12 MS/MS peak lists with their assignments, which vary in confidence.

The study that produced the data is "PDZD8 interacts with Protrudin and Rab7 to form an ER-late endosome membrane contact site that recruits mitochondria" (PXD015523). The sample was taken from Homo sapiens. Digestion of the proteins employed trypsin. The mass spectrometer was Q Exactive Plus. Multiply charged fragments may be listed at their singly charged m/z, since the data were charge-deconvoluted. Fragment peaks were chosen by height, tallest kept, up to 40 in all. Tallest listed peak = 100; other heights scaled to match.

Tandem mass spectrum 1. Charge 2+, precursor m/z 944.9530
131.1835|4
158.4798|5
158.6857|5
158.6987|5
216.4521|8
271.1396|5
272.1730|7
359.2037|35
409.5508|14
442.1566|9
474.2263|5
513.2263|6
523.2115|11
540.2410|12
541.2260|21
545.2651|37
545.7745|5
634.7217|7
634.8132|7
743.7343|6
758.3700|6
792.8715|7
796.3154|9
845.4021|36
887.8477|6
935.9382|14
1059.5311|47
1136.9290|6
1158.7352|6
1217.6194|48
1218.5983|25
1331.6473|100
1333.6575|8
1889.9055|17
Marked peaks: 272.1730 -> y2 +PR, 359.2037 -> y3 +S, 474.2263 -> y4 +D, 545.2651 -> y5 +A, 758.3700 -> y7 +NV, 845.4021 -> y8 +S, 1059.5311 -> y10 +LT, 1217.6194 -> y12 +GT, 1331.6473 -> y13 +N, 792.8715 -> y16-NH3^2, 442.1566 -> b5-NH3, 540.2410 -> b6-H2O, 541.2260 -> b6-NH3, 935.9382 -> precursor-H2O^2, 271.1396 -> internal-NGV
Possible sequences:
#1 GTENGVNGTLTSNVADSPR (0.99)
Modifications: none
Backbone bonds with an ion: 9 of 18
Protein match: Translocating chain-associated membrane protein 1 (TRAM1, Q15629)

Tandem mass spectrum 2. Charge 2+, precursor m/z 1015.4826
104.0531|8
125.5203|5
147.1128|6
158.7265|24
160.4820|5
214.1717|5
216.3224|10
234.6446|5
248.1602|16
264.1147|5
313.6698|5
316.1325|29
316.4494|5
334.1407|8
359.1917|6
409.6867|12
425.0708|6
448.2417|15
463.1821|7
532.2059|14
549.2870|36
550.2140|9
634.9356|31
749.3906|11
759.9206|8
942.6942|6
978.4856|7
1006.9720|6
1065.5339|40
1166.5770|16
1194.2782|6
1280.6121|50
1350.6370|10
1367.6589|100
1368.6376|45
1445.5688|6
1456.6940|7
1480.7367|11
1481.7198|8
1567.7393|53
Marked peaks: 147.1128 -> y1 +K, 248.1602 -> y2 +T, 448.2417 -> y4 +AE, 549.2870 -> y5 +T, 749.3906 -> y7 +SL, 978.4856 -> y9 +TQ, 1065.5339 -> y10 +S, 1166.5770 -> y11 +T, 1280.6121 -> y12 +N, 1367.6589 -> y13 +S, 1480.7367 -> y14 +I, 1567.7393 -> y15 +S, 334.1407 -> b3 +TTM, 463.1821 -> b4 +E, 550.2140 -> b5 +S, 359.1917 -> y3-H2O, 1350.6370 -> y13-NH3, 316.1325 -> b3-H2O, 532.2059 -> b5-H2O, 1006.9720 -> precursor-NH3^2, 104.0531 -> M immonium
Possible sequences:
#1 TTMESISNTSTQSLTAETK (0.99)
Modifications: none
Backbone bonds with an ion: 13 of 18
Protein match: TATA element modulatory factor (TMF1, P82094)

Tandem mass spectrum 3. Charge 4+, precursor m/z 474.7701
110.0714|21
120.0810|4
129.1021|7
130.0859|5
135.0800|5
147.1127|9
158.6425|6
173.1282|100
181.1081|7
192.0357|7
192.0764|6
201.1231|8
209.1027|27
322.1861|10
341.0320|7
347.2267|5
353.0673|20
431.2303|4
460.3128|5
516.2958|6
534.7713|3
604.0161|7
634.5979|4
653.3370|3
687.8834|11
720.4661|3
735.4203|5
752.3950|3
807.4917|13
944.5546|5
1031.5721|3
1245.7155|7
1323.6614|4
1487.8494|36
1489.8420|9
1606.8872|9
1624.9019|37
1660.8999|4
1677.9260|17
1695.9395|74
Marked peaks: 147.1127 -> y1 +K, 347.2267 -> y3 +SL, 460.3128 -> y4 +L, 720.4661 -> y6 +FI, 807.4917 -> y7 +S, 944.5546 -> y8 +H, 516.2958 -> y9^2 +S, 1245.7155 -> y11 +TL, 687.8834 -> y12^2 +E, 1487.8494 -> y13 +L, 1624.9019 -> y14 +H, 1695.9395 -> y15 +A, 201.1231 -> b2 +SL, 752.3950 -> b7, 1323.6614 -> b12, 129.1021 -> y1-H2O, 130.0859 -> y1-NH3, 735.4203 -> y13-H2O^2, 1606.8872 -> y14-H2O, 1677.9260 -> y15-H2O, 653.3370 -> b12-H2O^2, 173.1282 -> a2, 181.1081 -> internal-AH-CO, 209.1027 -> internal-AH, 322.1861 -> internal-LAH, 110.0714 -> H immonium, 120.0810 -> F immonium
Possible sequences:
#1 SLAHLETLSHSFILSLK (0.99)
Modifications: none
Backbone bonds with an ion: 14 of 16
Protein match: NBAS subunit of NRZ tethering complex (NBAS, A2RRP1)

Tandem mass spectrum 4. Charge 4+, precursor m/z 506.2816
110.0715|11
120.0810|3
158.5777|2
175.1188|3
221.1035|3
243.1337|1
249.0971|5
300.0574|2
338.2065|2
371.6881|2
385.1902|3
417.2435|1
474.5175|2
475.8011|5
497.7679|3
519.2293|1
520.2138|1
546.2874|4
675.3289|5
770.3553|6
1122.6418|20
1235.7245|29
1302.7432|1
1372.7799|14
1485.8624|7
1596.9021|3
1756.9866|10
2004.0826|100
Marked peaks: 175.1188 -> y1 +R, 475.8011 -> y7^2, 1122.6418 -> y9 +GD, 1235.7245 -> y10 +L, 1372.7799 -> y11 +H, 1485.8624 -> y12 +L, 1756.9866 -> y15 +AAE, 1596.9021 -> y13-H2O, 249.0971 -> b2-NH3, 519.2293 -> b5-H2O, 520.2138 -> b5-NH3, 770.3553 -> b7-NH3, 385.1902 -> b7-H2O^2, 243.1337 -> internal-EL, 110.0715 -> H immonium, 120.0810 -> F immonium
Possible sequences:
#1 QHAAELHLGDFLVFLRR (0.90)
Modifications: none
Backbone bonds with an ion: 7 of 16
Protein match: Probable E3 ubiquitin-protein ligase HERC1 (HERC1, Q15751)

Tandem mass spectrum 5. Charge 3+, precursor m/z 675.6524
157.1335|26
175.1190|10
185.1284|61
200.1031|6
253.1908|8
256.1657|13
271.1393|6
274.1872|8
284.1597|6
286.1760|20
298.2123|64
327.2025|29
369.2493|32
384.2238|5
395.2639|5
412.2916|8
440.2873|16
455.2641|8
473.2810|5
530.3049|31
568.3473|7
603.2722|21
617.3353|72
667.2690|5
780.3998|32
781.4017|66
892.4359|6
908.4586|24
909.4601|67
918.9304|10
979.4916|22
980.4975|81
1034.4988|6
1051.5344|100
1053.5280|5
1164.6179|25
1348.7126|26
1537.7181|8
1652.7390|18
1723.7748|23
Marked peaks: 175.1190 -> y1 +R, 603.2722 -> y5, 1537.7181 -> y13, 1652.7390 -> y14 +D, 1723.7748 -> y15 +A, 918.9304 -> y16^2 +L, 284.1597 -> b3-H2O
Possible sequences:
#1 STLADYSAQKDLEPESDR (0.90)
Modifications: none
Backbone bonds with an ion: 6 of 17
Protein match: Apoptotic chromatin condensation inducer in the nucleus (ACIN1, Q9UKV3)

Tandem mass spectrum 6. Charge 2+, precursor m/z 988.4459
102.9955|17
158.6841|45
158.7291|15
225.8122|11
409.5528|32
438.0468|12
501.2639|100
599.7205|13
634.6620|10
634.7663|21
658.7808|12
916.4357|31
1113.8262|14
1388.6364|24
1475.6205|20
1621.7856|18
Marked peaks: 1475.6205 -> y12, 501.2639 -> b5
Possible sequences:
#1 KDLGSDSPIQTDHMM[+15.9949]ER (0.30)
#2 KDLGSDSPIQTDHM[+15.9949]MER (0.30)
#3 something else (0.40)
Same sequence; the site is what is uncertain.

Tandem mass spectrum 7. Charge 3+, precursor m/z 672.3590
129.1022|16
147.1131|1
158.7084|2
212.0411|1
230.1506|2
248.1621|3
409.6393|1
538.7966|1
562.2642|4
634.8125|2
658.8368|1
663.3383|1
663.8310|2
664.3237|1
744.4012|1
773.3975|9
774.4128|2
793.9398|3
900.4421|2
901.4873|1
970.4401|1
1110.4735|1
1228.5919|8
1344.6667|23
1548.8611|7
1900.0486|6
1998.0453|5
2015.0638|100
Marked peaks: 147.1131 -> y1 +K, 248.1621 -> y2 +T, 773.3975 -> y7, 901.4873 -> y8 +K, 744.4012 -> y14^2, 793.9398 -> y15^2 +V, 1900.0486 -> y18 +GQK, 900.4421 -> b9, 129.1022 -> y1-H2O, 230.1506 -> y2-H2O, 2015.0638 -> precursor
Possible sequences:
#1 DGQKVESGVLTKPVEAETK (0.90)
Modifications: none
Backbone bonds with an ion: 8 of 18

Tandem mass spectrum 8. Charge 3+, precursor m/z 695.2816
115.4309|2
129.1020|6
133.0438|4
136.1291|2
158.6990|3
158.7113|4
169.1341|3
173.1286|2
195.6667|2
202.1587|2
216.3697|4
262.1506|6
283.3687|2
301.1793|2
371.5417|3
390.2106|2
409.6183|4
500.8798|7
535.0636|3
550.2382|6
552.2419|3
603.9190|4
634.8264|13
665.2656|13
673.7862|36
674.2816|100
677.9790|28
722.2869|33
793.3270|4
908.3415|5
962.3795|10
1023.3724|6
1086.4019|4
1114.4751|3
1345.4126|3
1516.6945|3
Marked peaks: 390.2106 -> y4, 550.2382 -> y5 +C[+57.0215], 665.2656 -> y6 +D, 722.2869 -> y7 +G, 793.3270 -> y8 +A, 908.3415 -> y9 +D, 1023.3724 -> y10 +D, 962.3795 -> b10, 133.0438 -> C(cam) immonium
Possible sequences:
#1 EKMAEGGSGDVDDAGDC[+57.0215]SGAR (0.90)
Modifications: carbamidomethylation on C17
Backbone bonds with an ion: 8 of 20
Protein match: Armadillo repeat-containing X-linked protein 3 (ARMCX3, Q9UH62)

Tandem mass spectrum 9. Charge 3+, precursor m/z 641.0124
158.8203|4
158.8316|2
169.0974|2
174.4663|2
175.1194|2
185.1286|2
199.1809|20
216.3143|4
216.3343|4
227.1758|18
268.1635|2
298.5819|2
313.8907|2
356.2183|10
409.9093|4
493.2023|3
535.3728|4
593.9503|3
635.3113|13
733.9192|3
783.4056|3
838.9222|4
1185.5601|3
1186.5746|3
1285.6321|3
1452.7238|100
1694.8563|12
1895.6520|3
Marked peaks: 175.1194 -> y1 +R, 1185.5601 -> y10, 1452.7238 -> y13 +PAV, 783.4056 -> y14^2 +I, 1694.8563 -> y15 +E, 227.1758 -> b2 +LL, 356.2183 -> b3 +E, 838.9222 -> y15-H2O^2, 199.1809 -> a2, 169.0974 -> internal-PA, 268.1635 -> internal-PAV
Possible sequences:
#1 LLEIPAVSHVC[+57.0215]ADLLDR (0.90)
Modifications: carbamidomethylation on C11
Backbone bonds with an ion: 5 of 16
Protein match: Zinc finger and BTB domain-containing protein 7A (ZBTB7A, O95365)

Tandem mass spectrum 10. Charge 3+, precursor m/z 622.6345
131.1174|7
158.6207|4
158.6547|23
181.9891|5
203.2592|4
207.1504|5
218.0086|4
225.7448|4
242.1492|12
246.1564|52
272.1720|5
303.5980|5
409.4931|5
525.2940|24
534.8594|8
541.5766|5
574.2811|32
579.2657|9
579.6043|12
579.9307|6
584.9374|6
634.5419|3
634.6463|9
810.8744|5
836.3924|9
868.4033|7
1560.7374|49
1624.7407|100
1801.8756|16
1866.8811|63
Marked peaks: 246.1564 -> y2 +AR, 1624.7407 -> y13, 584.9374 -> y14^3 +Q, 242.1492 -> b2 +IQ, 810.8744 -> b13^2, 1560.7374 -> y13-CH4SO, 868.4033 -> y14-NH3^2
Possible sequences:
#1 IQAM[+15.9949]KPM[+15.9949]TKEEWDAR (0.60)
#2 something else (0.40)

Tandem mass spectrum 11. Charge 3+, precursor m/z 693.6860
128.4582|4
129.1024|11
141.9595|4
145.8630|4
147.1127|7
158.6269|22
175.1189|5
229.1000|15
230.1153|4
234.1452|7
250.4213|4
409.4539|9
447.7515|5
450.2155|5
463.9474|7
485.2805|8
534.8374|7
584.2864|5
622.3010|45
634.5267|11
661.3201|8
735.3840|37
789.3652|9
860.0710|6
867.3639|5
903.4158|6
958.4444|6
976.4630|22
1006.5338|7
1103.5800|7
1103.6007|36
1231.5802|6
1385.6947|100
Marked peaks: 147.1127 -> y1 +K, 234.1452 -> y2 +S, 450.2155 -> y4 +SE, 622.3010 -> y6 +AT, 735.3840 -> y7 +L, 1006.5338 -> y10 +TGI, 1103.6007 -> y11 +P, 584.2864 -> y18^3, 976.4630 -> b10, 1231.5802 -> b13 +PTG, 129.1024 -> y1-H2O, 958.4444 -> b10-H2O
Possible sequences:
#1 KVTAEADSSSPTGILATSESK (0.90)
Modifications: none
Backbone bonds with an ion: 9 of 20
Protein match: Shootin-1 (SHTN1, A0MZ66)

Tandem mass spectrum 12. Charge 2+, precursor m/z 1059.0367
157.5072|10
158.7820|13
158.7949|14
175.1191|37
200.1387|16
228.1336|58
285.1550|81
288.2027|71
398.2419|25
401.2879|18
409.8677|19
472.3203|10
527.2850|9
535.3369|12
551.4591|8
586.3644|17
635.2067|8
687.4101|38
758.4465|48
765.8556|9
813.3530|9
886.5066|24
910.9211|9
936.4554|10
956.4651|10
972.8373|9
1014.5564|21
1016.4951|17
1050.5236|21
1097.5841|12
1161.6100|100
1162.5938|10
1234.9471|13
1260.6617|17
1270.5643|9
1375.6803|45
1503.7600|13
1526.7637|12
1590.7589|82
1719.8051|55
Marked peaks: 175.1191 -> y1 +R, 288.2027 -> y2 +L, 401.2879 -> y3 +I, 472.3203 -> y4 +A, 586.3644 -> y5 +N, 687.4101 -> y6 +T, 758.4465 -> y7 +A, 886.5066 -> y8 +Q, 1014.5564 -> y9 +Q, 1161.6100 -> y10 +M[+15.9949], 1260.6617 -> y11 +V, 1375.6803 -> y12 +D, 1503.7600 -> y13 +Q, 1590.7589 -> y14 +S, 1719.8051 -> y15 +E, 228.1336 -> b2 +NL, 285.1550 -> b3 +G, 398.2419 -> b4 +I, 527.2850 -> b5 +E, 956.4651 -> b9, 936.4554 -> y17-H2O^2, 200.1387 -> a2, 1050.5236 -> precursor-NH3^2
Possible sequences:
#1 NLGIESQDVM[+15.9949]QQATNAILR (0.99)
Modifications: oxidation on M10
Backbone bonds with an ion: 17 of 18
Protein match: Probable ATP-dependent RNA helicase DDX46 (DDX46, Q7L014)